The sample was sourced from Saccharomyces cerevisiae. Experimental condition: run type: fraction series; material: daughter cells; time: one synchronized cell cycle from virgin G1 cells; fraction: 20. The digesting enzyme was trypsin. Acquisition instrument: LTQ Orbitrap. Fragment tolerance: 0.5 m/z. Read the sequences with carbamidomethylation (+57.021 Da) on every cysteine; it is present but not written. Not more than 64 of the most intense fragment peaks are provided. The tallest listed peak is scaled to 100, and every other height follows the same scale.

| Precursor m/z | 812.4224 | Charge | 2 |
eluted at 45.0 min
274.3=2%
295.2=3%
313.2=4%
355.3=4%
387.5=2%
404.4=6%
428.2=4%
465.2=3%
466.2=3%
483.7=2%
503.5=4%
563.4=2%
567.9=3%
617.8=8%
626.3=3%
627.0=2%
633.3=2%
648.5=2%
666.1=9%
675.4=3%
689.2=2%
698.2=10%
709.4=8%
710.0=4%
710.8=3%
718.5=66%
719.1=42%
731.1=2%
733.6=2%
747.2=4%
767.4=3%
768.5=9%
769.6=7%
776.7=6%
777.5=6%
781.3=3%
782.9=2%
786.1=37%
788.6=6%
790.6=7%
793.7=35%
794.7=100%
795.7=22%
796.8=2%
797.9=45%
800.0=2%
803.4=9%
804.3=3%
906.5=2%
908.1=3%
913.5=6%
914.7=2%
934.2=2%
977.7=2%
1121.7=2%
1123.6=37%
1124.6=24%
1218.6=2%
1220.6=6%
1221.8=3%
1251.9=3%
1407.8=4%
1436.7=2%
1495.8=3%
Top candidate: STPSQPIHCIVWAK
Match probability: 99%
PTMs: only the fixed ones
Monoisotopic mass: 1622.8239 Da
Cleavages seen: 6 of 13
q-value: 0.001
Organism: Saccharomyces cerevisiae
Measured neutral mass: 1622.830 Da
Stretches of unproven order: S1-T2, P3-S4, P6-I7, H8-I10, W12-K14
Fragment matches: 718.5: y12 2+; 1123.6: y9; 1124.6: y9 isotope; 803.4: p-H2O 2+; 1220.6: b11; 913.5: y7; 404.4: y3; 355.3: b4-H2O; 503.5: y4; 1221.8: b11 isotope; 1251.9: y10; 914.7: y7 isotope; 1121.7: b10